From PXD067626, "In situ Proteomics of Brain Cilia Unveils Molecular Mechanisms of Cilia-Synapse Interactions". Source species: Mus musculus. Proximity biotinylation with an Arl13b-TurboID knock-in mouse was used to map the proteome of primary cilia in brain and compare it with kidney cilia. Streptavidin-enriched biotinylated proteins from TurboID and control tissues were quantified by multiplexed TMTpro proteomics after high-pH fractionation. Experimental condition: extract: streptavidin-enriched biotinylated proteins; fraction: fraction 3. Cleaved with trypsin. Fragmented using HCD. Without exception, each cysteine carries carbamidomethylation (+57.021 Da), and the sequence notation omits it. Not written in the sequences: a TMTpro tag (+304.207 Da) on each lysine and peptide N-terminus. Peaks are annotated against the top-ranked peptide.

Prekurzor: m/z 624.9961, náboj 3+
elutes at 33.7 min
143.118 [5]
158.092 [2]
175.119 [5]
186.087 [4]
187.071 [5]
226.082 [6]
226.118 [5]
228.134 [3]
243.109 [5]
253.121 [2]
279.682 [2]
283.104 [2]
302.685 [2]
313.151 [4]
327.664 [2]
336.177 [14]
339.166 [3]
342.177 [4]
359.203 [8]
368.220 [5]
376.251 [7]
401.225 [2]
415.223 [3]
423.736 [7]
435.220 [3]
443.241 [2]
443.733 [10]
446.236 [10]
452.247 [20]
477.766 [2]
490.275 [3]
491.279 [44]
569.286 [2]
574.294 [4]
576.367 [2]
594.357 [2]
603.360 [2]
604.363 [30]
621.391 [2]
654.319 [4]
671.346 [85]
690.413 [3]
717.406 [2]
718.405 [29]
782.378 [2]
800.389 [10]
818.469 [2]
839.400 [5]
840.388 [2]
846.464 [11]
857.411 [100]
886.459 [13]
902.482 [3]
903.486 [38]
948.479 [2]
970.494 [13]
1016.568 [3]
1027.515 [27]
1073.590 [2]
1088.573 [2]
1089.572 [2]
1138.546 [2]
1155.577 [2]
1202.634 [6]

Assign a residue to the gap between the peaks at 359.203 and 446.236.
Gap: 87.033 | Match: serine (S) | Residue mass: 87.032

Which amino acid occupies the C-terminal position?
Arginine, symbol R.

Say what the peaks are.
175.119 (y1 +R), 359.203 (y3 +PS), 446.236 (y4 +S), 574.294 (y5 +Q), 671.346 (y6 +P), 336.177 (y6 2+), 800.389 (y7 +E), 857.411 (y8 +G), 970.494 (y9 +I), 1027.515 (y10 +G), 1155.577 (y11 +Q), 376.251 (b1 +A), 491.279 (b2 +D), 604.363 (b3 +L), 718.405 (b4 +N), 846.464 (b5 +Q), 903.486 (b6 +G), 1016.568 (b7 +I), 1073.590 (b8 +G), 1202.634 (b9 +E), 158.092 (y1-NH3), 342.177 (y3-NH3), 654.319 (y6-NH3), 327.664 (y6-NH3 2+), 782.378 (y7-H2O), 839.400 (y8-H2O), 840.388 (y8-NH3), 1138.546 (y11-NH3), 569.286 (y11-H2O 2+), 886.459 (b6-NH3), 576.367 (a3), 690.413 (a4), 818.469 (a5), 186.087 (int(QG)), 187.071 (int(GE)), 226.118 (int(PQ)), 228.134 (int(LN)), 243.109 (int(NQ)), 313.151 (int(PQS))

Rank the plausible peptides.
ADLNQGIGEPQSPSR - 99%

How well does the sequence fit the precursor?
The m/z should be 624.9960 in theory, so the error is +0.1 ppm.

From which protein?
EF-hand domain-containing protein D2 (Efhd2, Q9D8Y0), residues 63 to 77.